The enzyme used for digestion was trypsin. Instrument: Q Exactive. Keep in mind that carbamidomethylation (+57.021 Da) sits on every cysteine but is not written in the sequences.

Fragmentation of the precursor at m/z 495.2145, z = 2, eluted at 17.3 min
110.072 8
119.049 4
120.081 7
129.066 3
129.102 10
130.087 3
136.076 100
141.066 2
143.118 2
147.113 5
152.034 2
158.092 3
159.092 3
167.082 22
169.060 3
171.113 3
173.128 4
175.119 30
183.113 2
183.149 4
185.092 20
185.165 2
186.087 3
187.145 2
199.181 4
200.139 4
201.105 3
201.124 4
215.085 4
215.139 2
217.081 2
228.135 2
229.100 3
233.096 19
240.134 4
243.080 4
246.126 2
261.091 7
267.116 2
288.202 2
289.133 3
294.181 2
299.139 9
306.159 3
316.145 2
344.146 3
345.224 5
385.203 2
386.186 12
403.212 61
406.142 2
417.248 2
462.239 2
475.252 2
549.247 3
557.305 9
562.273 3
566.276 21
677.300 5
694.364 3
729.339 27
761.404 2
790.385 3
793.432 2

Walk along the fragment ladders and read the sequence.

Given a precursor m/z of 495.2145 and a charge of 2+, the neutral mass equals 988.414 Da.

y series, C-terminal residue first, counted from water plus a proton (19.018):
y1 175.119: +156.101 = R
y2 306.159: +131.040 = M
y3 403.212: +97.053 = P
y4 566.276: +163.064 = Y
y5 729.339: +163.063 = Y
Last y ion to MH+: 260.08 = tentatively E + M, order unknown

What the steps support is (260.08 Da)YYPMR; they leave the rest open.

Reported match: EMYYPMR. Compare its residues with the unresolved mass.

EM accounts for the 260.08 gap (calc. 260.083).
The peptide's calculated mass is 988.415 Da.

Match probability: 0.99
Fragment matches:
| m/z | ion |
|---|---|
| 136.076 | imm(Y) |
| 158.092 | y1-NH3 |
| 175.119 | y1 |
| 201.105 | int(PM-CO) |
| 229.100 | int(PM) |
| 233.096 | a2 |
| 243.080 | b2-H2O |
| 261.091 | b2 |
| 289.133 | y2-NH3 |
| 306.159 | y2 |
| 385.203 | y3-H2O |
| 386.186 | y3-NH3 |
| 403.212 | y3 |
| 406.142 | b3-H2O |
| 549.247 | y4-NH3 |
| 566.276 | y4 |
| 729.339 | y5 |